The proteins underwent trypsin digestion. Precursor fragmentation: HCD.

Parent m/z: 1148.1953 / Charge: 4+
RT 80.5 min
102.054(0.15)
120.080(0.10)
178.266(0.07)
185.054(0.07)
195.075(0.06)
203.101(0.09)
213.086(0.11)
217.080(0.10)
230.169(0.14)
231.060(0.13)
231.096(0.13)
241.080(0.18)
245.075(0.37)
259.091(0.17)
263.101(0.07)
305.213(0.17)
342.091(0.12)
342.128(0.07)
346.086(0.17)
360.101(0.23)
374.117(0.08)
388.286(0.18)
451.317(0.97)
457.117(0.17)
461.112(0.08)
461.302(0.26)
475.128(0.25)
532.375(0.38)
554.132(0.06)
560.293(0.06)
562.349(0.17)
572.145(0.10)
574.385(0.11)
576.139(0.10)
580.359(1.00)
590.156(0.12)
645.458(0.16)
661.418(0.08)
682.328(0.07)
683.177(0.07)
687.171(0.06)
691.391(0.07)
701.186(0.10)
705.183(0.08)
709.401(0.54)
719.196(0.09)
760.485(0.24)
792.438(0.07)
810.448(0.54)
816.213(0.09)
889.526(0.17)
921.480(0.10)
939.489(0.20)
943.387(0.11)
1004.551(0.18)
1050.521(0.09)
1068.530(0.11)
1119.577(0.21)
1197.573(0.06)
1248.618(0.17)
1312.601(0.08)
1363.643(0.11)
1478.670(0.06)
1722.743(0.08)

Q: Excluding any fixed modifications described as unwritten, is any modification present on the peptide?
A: Yes: a TMTpro tag on K2 and a TMTpro tag on K33.

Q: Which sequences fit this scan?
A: {"VK[TMTpro]LDEDDEDDDEDDEDDEDDDDDDFDEEETEEK[TMTpro]": 0.98}

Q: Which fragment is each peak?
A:
| m/z | ion |
|---|---|
| 580.359 | y2 |
| 451.317 | y1 |
| 709.401 | y3 |
| 810.448 | y4 |
| 532.375 | b2 |
| 245.075 | int(DE) |
| 475.128 | int(DEDD) |
| 760.485 | b4 |
| 360.101 | int(DED) |
| 1119.577 | b7 |
| 939.489 | y5 |
| 1004.551 | b6 |
| 241.080 | int(EE-H2O) |
| 259.091 | int(EE) |
| 305.213 | tag ion |
| 562.349 | y2-H2O |
| 1248.618 | b8 |
| 346.086 | int(DDD) |
| 889.526 | b5 |
| 645.458 | b3 |
| 102.054 | immonium E |
| 231.096 | int(ET) |
| 231.060 | int(DD) |
| 342.091 | int(DED-H2O) |
| 1363.643 | b9 |
| 1068.530 | y6 |
| 213.086 | int(ET-H2O) |
| 921.480 | y5-H2O |
| 217.080 | int(DE-CO) |
| 120.080 | immonium F |
| 203.101 | int(ET-CO) |
| 1050.521 | y6-H2O |
| 461.112 | int(DDDD) |
| 1312.601 | y8 |
| 374.117 | int(DEE) |
| 1722.743 | b12 |
| 661.418 | int(K[TMTpro]LD) |
| 792.438 | y4-H2O |
| 263.101 | int(DF) |
| 691.391 | y3-H2O |
| 682.328 | b9^2+ |
| 1478.670 | b10 |
| 1197.573 | y7 |
| 560.293 | b7^2+ |

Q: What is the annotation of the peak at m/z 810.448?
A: m/z 810.448 represents y4, namely the last 4 residues (TEEK), charge 1+.